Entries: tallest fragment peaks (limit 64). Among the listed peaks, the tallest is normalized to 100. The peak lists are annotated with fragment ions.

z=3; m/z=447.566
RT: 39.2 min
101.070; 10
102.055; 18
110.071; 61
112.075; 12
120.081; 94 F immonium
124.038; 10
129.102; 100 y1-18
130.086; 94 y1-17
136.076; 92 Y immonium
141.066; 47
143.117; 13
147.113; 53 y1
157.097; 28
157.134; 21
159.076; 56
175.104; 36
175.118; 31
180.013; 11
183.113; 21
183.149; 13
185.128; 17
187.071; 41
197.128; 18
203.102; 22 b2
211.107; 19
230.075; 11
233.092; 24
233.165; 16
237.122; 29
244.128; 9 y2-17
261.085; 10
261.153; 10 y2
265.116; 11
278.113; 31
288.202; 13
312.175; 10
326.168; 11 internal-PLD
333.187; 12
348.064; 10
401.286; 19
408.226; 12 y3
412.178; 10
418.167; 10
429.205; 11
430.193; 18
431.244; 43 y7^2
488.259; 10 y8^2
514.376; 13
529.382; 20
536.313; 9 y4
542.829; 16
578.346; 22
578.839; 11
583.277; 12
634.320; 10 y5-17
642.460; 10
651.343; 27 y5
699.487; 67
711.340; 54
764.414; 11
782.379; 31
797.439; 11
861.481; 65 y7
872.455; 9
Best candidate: TTYNPLDKFNK [99%]
Modifications: none
Share of listed intensity explained: 39%
Cleavages seen: 8 of 10
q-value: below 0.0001
Neutral mass: 1339.676 Da
Order taken from the database: P5-L6

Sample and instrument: The sample was prepared from Maribacter sp. MAR_2009_72. Experimental condition: strain: MAR_2009_72 (DSM 29384); material: cells; medium: HaHa_100V with 0.3 g/L casamino acids; treatment: galactose; dose: 2 g/L; time: harvest at OD600 0.25. Digestion protease: trypsin. Fragmentation: HCD; instrument: Q Exactive HF.